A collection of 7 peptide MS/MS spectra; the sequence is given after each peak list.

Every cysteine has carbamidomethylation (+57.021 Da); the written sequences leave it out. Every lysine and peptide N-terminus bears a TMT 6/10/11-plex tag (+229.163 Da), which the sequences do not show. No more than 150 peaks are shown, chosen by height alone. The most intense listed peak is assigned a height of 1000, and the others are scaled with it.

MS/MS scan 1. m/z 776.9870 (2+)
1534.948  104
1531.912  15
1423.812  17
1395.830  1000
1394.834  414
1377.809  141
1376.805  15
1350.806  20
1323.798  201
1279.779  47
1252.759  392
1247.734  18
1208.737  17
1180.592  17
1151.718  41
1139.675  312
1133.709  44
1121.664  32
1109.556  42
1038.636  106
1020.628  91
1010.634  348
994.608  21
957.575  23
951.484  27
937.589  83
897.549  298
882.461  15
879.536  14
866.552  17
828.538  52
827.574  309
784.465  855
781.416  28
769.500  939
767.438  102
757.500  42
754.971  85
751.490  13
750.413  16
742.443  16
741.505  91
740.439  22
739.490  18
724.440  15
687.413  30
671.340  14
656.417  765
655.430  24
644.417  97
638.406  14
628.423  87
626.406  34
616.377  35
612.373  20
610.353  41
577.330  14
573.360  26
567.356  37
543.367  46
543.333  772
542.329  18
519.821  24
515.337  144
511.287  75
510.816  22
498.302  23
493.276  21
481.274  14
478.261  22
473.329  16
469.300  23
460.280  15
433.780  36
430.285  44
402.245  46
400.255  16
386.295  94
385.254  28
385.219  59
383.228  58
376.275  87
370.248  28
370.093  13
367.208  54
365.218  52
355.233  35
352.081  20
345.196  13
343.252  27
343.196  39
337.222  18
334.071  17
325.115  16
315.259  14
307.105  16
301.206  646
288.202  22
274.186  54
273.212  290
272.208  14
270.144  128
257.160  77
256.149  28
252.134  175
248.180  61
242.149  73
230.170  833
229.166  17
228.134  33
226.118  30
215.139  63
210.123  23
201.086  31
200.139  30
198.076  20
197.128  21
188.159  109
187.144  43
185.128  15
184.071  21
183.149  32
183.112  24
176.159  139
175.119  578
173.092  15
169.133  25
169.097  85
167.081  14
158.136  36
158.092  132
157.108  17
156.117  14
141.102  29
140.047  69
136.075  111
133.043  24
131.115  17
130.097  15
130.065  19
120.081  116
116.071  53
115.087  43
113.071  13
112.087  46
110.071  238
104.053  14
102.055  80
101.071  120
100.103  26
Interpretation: ALELLPATIQVR, probability 0.99
Matched peaks: 101.07 (Imm-Q) | 102.06 (Imm-E) | 112.09 (Imm-R-NH3) | 141.10 (PA-CO internal) | 157.11 (y1-H2O) | 158.09 (y1-NH3) | 169.10 (PA internal) | 173.09 (AT internal) | 175.12 (y1) | 187.14 (TI-CO internal) | 197.13 (TI-H2O internal) | 200.14 (QV-CO internal) | 215.14 (TI internal) | 228.13 (QV internal) | 230.17 (intact tag) | 242.15 (IQ internal) | 252.13 (PAT-H2O internal) | 257.16 (y2-NH3) | 270.14 (PAT internal) | 273.21 (a1) | 274.19 (y2) | 301.21 (b1) | 343.20 (TIQ internal) | 383.23 (LPAT internal) | 385.22 (y3-NH3) | 386.30 (a2) | 402.25 (y3) | 469.30 (LELL internal) | 498.30 (y4-NH3) | 511.29 (PATIQ internal) | 543.33 (b3) | 610.35 (PATIQV internal) | 616.38 (y5) | 628.42 (a4) | 638.41 (b4-H2O) | 656.42 (b4) | 687.41 (y6) | 741.51 (a5) | 751.49 (b5-H2O) | 767.44 (y7-NH3) | 769.50 (b5) | 784.47 (y7) | 866.55 (b6) | 879.54 (y8-H2O) | 897.55 (y8) | 937.59 (b7) | 1010.63 (y9) | 1020.63 (b8-H2O) | 1038.64 (b8) | 1121.66 (y10-H2O) | 1133.71 (b9-H2O) | 1139.68 (y10) | 1151.72 (b9) | 1252.76 (y11) | 1279.78 (b10)

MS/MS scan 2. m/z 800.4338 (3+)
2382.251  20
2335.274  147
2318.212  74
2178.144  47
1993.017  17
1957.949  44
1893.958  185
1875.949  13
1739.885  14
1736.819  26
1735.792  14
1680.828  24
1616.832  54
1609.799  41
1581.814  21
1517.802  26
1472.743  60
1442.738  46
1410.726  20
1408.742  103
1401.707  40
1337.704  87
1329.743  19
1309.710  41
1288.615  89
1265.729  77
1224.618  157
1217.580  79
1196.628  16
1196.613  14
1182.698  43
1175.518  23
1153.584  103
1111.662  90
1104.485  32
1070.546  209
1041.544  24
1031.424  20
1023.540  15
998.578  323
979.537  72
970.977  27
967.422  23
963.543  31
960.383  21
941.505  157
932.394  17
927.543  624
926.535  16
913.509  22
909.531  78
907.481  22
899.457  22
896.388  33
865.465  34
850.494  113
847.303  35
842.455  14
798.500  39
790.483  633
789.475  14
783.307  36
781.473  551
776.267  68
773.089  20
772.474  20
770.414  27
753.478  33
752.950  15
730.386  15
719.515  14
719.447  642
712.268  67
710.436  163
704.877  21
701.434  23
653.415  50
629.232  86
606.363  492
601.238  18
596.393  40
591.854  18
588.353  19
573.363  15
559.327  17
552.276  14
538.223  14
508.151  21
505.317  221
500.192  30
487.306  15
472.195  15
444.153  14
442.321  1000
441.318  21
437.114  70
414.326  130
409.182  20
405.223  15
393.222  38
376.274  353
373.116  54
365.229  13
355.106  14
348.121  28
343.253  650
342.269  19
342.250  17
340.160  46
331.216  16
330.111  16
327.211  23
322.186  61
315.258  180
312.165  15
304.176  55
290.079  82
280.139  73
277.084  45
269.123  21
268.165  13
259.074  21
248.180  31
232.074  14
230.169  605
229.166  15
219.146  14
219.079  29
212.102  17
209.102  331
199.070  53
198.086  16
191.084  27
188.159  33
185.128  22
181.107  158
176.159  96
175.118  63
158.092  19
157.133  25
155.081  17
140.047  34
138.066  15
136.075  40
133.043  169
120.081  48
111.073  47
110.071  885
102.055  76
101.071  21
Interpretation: LVPGGGACEM[+15.9949]ALAHALTEK, probability 0.99
Matched peaks: 102.06 (Imm-E) | 110.07 (Imm-H) | 111.07 (Imm-H+i) | 133.04 (Imm-C(cam)) | 155.08 (PG internal) | 157.13 (AL-CO internal) | 181.11 (AH-CO internal) | 185.13 (AL internal) | 191.08 (M[+15.9949]A-CO internal) | 209.10 (AH internal) | 212.10 (PGG internal) | 219.08 (M[+15.9949]A internal) | 230.17 (intact tag) | 232.07 (AC internal) | 259.07 (EM[+15.9949]-H2O internal) | 269.12 (PGGG internal) | 277.08 (EM[+15.9949] internal) | 280.14 (AHA internal) | 290.08 (CE internal) | 315.26 (a1) | 322.19 (LAH internal) | 330.11 (EM[+15.9949]A-H2O internal) | 340.16 (PGGGA internal) | 343.25 (b1) | 348.12 (EM[+15.9949]A internal) | 376.27 (y1) | 393.22 (ALAH internal) | 414.33 (a2) | 437.11 (CEM[+15.9949] internal) | 442.32 (b2) | 487.31 (y2-H2O) | 500.19 (PGGGAC internal) | 505.32 (y2) | 508.15 (ACEM[+15.9949] internal) | 588.35 (y3-H2O) | 591.85 (y9^2) | 596.39 (b4) | 606.36 (y3) | 653.42 (b5) | 701.43 (y4-H2O) | 710.44 (b6) | 719.45 (y4) | 753.48 (a7) | 772.47 (y5-H2O) | 781.47 (b7) | 790.48 (y5) | 909.53 (y6-H2O) | 913.51 (a8) | 927.54 (y6) | 941.51 (b8) | 970.98 (y17-NH3^2) | 998.58 (y7) | 1070.55 (b9) | 1111.66 (y8) | 1153.58 (b10-CH4SO) | 1182.70 (y9) | 1217.58 (b10) | 1224.62 (b11-CH4SO) | 1265.73 (y10-CH4SO) | 1288.62 (b11) | 1329.74 (y10) | 1337.70 (b12-CH4SO) | 1401.71 (b12) | 1408.74 (b13-CH4SO) | 1472.74 (b13) | 1609.80 (b14) | 1616.83 (b15-CH4SO) | 1680.83 (b15) | 1739.89 (y15-CH4SO) | 1893.96 (y17-CH4SO) | 1957.95 (y17) | 1993.02 (y18-CH4SO)

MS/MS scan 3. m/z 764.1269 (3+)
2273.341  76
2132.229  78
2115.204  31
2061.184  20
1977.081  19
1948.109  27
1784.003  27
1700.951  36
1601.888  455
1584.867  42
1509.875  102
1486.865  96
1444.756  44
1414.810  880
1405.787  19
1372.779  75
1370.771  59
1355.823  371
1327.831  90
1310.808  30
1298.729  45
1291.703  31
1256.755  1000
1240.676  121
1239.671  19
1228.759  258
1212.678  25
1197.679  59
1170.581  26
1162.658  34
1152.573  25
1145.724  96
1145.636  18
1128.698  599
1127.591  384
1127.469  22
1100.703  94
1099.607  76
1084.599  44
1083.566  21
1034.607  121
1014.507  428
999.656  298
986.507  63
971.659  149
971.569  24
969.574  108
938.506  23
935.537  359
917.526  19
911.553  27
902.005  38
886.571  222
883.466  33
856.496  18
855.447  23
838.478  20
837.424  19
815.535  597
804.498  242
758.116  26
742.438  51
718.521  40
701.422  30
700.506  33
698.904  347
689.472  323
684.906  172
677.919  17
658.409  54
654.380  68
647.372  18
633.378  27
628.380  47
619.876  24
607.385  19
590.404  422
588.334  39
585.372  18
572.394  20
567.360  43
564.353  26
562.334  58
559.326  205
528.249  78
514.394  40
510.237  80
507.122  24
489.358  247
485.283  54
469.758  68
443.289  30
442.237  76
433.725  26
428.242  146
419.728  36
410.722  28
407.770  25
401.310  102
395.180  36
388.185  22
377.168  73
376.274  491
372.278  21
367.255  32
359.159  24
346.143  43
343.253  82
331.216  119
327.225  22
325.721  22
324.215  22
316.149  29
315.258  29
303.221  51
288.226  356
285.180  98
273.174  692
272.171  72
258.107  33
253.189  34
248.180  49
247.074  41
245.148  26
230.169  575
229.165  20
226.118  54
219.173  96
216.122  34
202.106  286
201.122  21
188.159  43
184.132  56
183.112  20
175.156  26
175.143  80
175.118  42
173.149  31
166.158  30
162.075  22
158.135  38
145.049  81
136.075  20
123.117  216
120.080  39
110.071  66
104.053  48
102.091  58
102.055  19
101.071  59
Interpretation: LKDALEQVMDVTLK, probability 0.99
Matched peaks: 101.07 (Imm-Q) | 102.06 (Imm-E) | 104.05 (Imm-M) | 183.11 (VT-H2O internal) | 201.12 (VT internal) | 230.17 (intact tag) | 247.07 (MD internal) | 258.11 (EQ internal) | 315.26 (a1) | 316.15 (DVT internal) | 343.25 (b1) | 346.14 (VMD internal) | 376.27 (y1) | 489.36 (y2) | 572.39 (y3-H2O) | 590.40 (y3) | 619.88 (b7-H2O^2) | 689.47 (y4) | 700.51 (b2) | 758.12 (prec-H2O^3) | 804.50 (y5) | 815.54 (b3) | 886.57 (b4) | 917.53 (y6-H2O) | 935.54 (y6) | 971.66 (a5) | 999.66 (b5) | 1034.61 (y7) | 1100.70 (a6) | 1128.70 (b6) | 1145.64 (y8-NH3) | 1162.66 (y8) | 1228.76 (a7) | 1256.76 (b7) | 1291.70 (y9) | 1327.83 (a8) | 1355.82 (b8) | 1486.87 (b9) | 1584.87 (b10-NH3) | 1601.89 (b10) | 1700.95 (b11) | 1784.00 (b12-H2O) | 1948.11 (y13)

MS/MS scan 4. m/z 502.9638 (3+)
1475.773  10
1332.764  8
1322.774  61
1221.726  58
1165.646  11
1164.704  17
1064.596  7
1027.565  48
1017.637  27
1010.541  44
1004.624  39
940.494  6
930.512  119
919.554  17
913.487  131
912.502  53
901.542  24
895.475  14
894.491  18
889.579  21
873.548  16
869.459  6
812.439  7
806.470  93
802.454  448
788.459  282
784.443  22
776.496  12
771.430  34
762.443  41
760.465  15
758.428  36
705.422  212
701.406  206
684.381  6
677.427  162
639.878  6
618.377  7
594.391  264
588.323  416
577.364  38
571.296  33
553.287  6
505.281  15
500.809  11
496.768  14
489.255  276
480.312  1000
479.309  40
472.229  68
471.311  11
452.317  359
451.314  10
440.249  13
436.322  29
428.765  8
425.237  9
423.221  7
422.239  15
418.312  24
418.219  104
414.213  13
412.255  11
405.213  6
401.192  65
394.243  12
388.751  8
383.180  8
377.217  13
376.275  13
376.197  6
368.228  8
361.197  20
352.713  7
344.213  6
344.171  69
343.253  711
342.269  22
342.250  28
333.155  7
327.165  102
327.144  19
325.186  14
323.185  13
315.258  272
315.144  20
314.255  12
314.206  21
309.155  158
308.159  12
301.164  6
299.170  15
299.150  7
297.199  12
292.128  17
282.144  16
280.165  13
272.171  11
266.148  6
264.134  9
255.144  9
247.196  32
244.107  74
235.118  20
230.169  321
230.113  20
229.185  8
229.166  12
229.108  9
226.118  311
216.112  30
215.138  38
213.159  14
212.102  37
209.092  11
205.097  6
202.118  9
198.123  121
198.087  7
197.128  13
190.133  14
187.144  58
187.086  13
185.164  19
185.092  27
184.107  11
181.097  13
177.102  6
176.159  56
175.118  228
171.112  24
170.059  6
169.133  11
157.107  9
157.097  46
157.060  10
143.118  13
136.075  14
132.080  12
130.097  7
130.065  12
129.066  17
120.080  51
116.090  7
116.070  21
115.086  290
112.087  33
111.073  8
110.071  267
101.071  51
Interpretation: IHPQTIVAGWR, probability 0.99
Matched peaks: 101.07 (Imm-Q) | 110.07 (Imm-H) | 111.07 (Imm-H+i) | 112.09 (Imm-R-NH3) | 129.07 (AG internal) | 143.12 (VA-CO internal) | 157.11 (y1-H2O) | 171.11 (VA internal) | 175.12 (y1) | 185.16 (IV-CO internal) | 187.14 (TI-CO internal) | 197.13 (TI-H2O internal) | 198.12 (PQ-CO internal) | 202.12 (QT-CO internal) | 212.10 (QT-H2O internal) | 213.16 (IV internal) | 215.14 (TI internal) | 216.11 (GW-CO internal) | 226.12 (PQ internal) | 230.11 (QT internal) | 230.17 (intact tag) | 235.12 (HP internal) | 244.11 (GW internal) | 309.16 (PQT-H2O internal) | 314.21 (TIV internal) | 315.14 (AGW internal) | 315.26 (a1) | 327.17 (PQT internal) | 343.25 (b1) | 344.17 (y2-NH3) | 344.21 (b4-H2O^2) | 361.20 (y2) | 401.19 (y3-NH3) | 414.21 (VAGW internal) | 418.22 (y3) | 440.25 (PQTI internal) | 452.32 (a2) | 472.23 (y4-NH3) | 480.31 (b2) | 489.26 (y4) | 500.81 (b7-H2O^2) | 505.28 (y9-H2O^2) | 571.30 (y5-NH3) | 577.36 (b3) | 588.32 (y5) | 677.43 (a4) | 684.38 (y6-NH3) | 701.41 (y6) | 705.42 (b4) | 784.44 (y7-H2O) | 788.46 (b5-H2O) | 802.45 (y7) | 806.47 (b5) | 901.54 (b6-H2O) | 912.50 (y8-H2O) | 913.49 (y8-NH3) | 919.55 (b6) | 930.51 (y8) | 1010.54 (y9-NH3) | 1027.57 (y9) | 1332.76 (b10)

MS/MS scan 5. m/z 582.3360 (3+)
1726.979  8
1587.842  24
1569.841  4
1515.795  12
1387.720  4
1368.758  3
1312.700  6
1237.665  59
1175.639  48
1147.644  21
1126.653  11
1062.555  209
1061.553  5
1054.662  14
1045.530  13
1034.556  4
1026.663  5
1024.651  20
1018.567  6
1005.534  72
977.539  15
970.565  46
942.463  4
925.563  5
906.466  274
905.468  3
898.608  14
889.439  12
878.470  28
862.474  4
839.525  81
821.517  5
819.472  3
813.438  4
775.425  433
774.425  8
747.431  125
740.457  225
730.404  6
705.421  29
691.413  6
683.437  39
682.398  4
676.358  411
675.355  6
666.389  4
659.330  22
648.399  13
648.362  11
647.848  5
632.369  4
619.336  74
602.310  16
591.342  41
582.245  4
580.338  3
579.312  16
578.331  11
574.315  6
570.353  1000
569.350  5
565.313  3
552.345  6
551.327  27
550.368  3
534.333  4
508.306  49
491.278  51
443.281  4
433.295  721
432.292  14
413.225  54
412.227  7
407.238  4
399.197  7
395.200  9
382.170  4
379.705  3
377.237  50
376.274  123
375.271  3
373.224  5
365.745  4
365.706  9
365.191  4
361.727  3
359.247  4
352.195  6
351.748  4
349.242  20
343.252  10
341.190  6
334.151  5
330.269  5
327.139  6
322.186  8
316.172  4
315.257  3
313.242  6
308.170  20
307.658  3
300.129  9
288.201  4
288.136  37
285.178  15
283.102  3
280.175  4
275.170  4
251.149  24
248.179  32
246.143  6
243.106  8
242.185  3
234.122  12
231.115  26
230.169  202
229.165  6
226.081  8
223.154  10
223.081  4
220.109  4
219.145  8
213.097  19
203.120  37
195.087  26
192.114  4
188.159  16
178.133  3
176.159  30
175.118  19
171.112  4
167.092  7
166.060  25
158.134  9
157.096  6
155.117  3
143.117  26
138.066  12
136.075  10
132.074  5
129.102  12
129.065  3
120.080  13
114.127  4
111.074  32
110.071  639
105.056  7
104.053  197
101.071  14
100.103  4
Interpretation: FNQGVMVGIHGK, probability 0.99
Matched peaks: 101.07 (Imm-Q) | 104.05 (Imm-M) | 105.06 (Imm-M+i) | 110.07 (Imm-H) | 111.07 (Imm-H+i) | 120.08 (Imm-F) | 129.10 (GV-CO internal) | 143.12 (GI-CO internal) | 157.10 (GV internal) | 167.09 (HG-CO internal) | 171.11 (GI internal) | 195.09 (HG internal) | 203.12 (VM-CO internal) | 223.15 (IH-CO internal) | 230.17 (intact tag) | 231.12 (VM internal) | 243.11 (NQ internal) | 251.15 (IH internal) | 288.14 (GVM internal) | 300.13 (NQG internal) | 308.17 (GIH internal) | 349.24 (a1) | 359.25 (y1-NH3) | 365.19 (GIHG internal) | 376.27 (y1) | 377.24 (b1) | 399.20 (NQGV internal) | 407.24 (VGIH internal) | 433.30 (y2) | 491.28 (b2) | 552.35 (y3-H2O) | 570.35 (y3) | 591.34 (a3) | 602.31 (b3-NH3) | 619.34 (b3) | 647.85 (b10-H2O^2) | 648.36 (a4) | 659.33 (b4-NH3) | 676.36 (b4) | 683.44 (y4) | 740.46 (y5) | 747.43 (a5) | 775.43 (b5) | 839.53 (y6) | 878.47 (a6) | 889.44 (b6-NH3) | 906.47 (b6) | 970.57 (y7) | 977.54 (a7) | 1005.53 (b7) | 1034.56 (a8) | 1045.53 (b8-NH3) | 1062.56 (b8) | 1126.65 (y9) | 1147.64 (a9) | 1175.64 (b9) | 1312.70 (b10) | 1368.76 (y11)

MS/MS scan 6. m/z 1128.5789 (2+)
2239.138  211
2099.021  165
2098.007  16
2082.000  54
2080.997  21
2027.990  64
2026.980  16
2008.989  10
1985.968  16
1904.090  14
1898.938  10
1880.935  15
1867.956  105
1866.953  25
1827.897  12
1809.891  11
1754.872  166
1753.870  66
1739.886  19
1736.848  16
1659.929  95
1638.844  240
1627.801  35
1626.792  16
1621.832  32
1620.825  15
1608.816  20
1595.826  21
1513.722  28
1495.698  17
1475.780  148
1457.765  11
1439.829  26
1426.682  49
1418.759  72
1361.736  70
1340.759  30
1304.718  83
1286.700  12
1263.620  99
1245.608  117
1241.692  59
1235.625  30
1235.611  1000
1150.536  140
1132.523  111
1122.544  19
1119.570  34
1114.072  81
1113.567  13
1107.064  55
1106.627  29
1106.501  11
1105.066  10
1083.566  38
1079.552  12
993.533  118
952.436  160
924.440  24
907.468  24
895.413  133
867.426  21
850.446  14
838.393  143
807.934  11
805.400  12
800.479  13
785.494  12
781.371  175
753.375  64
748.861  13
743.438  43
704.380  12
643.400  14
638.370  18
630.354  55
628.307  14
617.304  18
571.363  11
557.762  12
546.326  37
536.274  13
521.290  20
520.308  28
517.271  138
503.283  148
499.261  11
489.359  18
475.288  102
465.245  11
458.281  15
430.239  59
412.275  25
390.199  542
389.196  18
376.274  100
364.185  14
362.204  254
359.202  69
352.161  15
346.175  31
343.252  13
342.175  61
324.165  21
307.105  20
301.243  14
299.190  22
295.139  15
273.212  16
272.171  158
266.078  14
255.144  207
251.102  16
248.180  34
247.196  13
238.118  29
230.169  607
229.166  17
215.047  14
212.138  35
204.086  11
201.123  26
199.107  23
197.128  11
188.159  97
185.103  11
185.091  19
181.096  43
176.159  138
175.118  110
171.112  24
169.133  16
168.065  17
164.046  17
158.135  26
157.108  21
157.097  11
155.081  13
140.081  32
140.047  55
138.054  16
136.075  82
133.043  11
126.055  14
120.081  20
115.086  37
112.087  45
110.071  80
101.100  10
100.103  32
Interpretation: CLDYGGGPTIYSLISASPR, probability 0.99
Matched peaks: 112.09 (Imm-R-NH3) | 133.04 (Imm-C(cam)) | 136.08 (Imm-Y) | 155.08 (GP internal) | 157.10 (SP-CO internal) | 157.11 (y1-H2O) | 171.11 (PT-CO internal) | 175.12 (y1) | 181.10 (PT-H2O internal) | 185.09 (SP internal) | 199.11 (PT internal) | 201.12 (SL internal) | 230.17 (intact tag) | 251.10 (YS internal) | 255.14 (y2-NH3) | 272.17 (y2) | 342.18 (y3-NH3) | 346.18 (IYS-H2O internal) | 359.20 (y3) | 362.20 (a1) | 364.19 (IYS internal) | 390.20 (b1) | 430.24 (y4) | 475.29 (a2) | 499.26 (y5-H2O) | 503.28 (b2) | 517.27 (y5) | 630.35 (y6) | 743.44 (y7) | 753.38 (a4) | 781.37 (b4) | 838.39 (b5) | 867.43 (a6) | 895.41 (b6) | 924.44 (a7) | 952.44 (b7) | 993.53 (y9) | 1119.57 (prec-H2O^2) | 1122.54 (a9) | 1132.52 (b9-H2O) | 1150.54 (b9) | 1235.63 (a10) | 1245.61 (b10-H2O) | 1263.62 (b10) | 1286.70 (y12-H2O) | 1304.72 (y12) | 1361.74 (y13) | 1418.76 (y14) | 1426.68 (b11) | 1457.77 (y15-H2O) | 1475.78 (y15) | 1495.70 (b12-H2O) | 1513.72 (b12) | 1620.83 (y16-H2O) | 1626.79 (b13) | 1638.84 (y16) | 1736.85 (y17-NH3) | 1739.89 (b14) | 1753.87 (y17) | 1866.95 (y18)

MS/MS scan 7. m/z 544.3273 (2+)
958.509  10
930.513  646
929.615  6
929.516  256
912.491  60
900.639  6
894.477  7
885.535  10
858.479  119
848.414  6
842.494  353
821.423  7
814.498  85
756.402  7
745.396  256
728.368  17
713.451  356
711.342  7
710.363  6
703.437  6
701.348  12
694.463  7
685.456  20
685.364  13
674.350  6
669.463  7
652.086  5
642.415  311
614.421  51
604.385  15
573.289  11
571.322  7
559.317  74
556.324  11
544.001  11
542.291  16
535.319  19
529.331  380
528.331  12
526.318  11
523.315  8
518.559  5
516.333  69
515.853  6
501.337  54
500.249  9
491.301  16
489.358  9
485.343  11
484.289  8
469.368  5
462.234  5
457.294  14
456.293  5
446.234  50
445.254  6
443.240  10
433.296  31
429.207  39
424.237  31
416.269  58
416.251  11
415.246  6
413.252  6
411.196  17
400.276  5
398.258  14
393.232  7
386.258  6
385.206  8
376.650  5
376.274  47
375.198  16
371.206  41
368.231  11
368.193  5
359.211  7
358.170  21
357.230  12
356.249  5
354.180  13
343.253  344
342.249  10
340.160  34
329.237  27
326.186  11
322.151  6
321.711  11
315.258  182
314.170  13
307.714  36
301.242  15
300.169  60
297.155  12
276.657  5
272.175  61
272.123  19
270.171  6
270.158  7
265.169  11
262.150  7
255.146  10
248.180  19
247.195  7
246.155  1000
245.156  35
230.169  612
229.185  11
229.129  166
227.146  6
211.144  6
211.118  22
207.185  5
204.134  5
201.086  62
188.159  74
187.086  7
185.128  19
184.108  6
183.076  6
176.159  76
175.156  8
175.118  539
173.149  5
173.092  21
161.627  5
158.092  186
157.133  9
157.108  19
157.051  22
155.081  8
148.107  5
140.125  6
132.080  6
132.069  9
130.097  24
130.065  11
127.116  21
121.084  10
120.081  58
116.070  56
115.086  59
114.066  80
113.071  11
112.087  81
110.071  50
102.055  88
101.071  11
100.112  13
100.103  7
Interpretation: LWIAEAR, probability 0.99
Matched peaks: 102.06 (Imm-E) | 112.09 (Imm-R-NH3) | 157.11 (y1-H2O) | 157.13 (IA-CO internal) | 158.09 (y1-NH3) | 173.09 (AE-CO internal) | 175.12 (y1) | 183.08 (AE-H2O internal) | 185.13 (IA internal) | 201.09 (AE internal) | 229.13 (y2-NH3) | 230.17 (intact tag) | 246.16 (y2) | 272.12 (AEA internal) | 272.18 (WI-CO internal) | 300.17 (WI internal) | 314.17 (IAE internal) | 315.26 (a1) | 343.25 (b1) | 358.17 (y3-NH3) | 371.21 (WIA internal) | 375.20 (y3) | 385.21 (IAEA internal) | 429.21 (y4-NH3) | 446.23 (y4) | 500.25 (WIAE internal) | 501.34 (a2) | 529.33 (b2) | 535.32 (prec-H2O^2) | 542.29 (y5-NH3) | 559.32 (y5) | 614.42 (a3) | 642.42 (b3) | 685.46 (a4) | 713.45 (b4) | 728.37 (y6-NH3) | 745.40 (y6) | 814.50 (a5) | 842.49 (b5)

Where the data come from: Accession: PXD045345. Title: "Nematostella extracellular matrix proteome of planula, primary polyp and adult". Organism: Nematostella vectensis. Enzyme: trypsin. MS/MS acquired on Q Exactive.